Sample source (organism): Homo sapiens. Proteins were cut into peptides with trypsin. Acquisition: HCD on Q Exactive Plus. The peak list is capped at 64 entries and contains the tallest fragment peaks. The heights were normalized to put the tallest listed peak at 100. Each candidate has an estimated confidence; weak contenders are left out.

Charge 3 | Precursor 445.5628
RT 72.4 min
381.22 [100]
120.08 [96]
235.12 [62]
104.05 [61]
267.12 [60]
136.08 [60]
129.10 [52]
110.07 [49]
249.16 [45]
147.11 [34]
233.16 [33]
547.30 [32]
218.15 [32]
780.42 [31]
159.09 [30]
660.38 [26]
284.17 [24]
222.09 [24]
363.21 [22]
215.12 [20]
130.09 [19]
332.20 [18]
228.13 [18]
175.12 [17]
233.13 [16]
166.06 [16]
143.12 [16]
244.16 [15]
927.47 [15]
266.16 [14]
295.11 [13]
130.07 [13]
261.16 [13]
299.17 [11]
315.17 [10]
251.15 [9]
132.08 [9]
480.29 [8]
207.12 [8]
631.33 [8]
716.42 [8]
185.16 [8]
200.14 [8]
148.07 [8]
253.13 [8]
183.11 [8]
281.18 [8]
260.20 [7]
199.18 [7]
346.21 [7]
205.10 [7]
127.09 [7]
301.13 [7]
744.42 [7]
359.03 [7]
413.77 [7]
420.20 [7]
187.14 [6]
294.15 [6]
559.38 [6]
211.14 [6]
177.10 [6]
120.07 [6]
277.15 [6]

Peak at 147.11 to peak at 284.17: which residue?
The observed gap, 137.06, agrees with the residue mass of histidine (H), 137.06.

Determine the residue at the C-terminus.
Lysine, symbol K.

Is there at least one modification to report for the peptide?
No, nothing to report.

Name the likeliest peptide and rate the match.
1) MYIFGGWVPHK (99%)

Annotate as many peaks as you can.
imm M = 104.05; imm H = 110.07; imm F = 120.08; y1-H2O = 129.10; y1-NH3 = 130.09; imm Y = 136.08; y1 = 147.11; imm W = 159.09; int. FG-CO = 177.10; int. FG = 205.10; int. PH-CO = 207.12; int. IF-CO = 233.16; int. PH = 235.12; int. YI-CO = 249.16; int. IF = 261.16; y2-H2O = 266.16; a2 = 267.12; int. YI = 277.15; y2 = 284.17; b2 = 295.11; int. GGW = 301.13; y3-H2O = 363.21; y3 = 381.22; y4 = 480.29; y7 = 780.42; y8 = 927.47

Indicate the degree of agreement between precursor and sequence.
theoretical_mz=445.5620; error=+1.8 ppm.

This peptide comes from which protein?
Host cell factor 2 (HCFC2, Q9Y5Z7), residues 257 to 267.

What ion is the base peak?
The m/z 381.22 peak is y3, meaning the last 3 residues (PHK), charge 1+.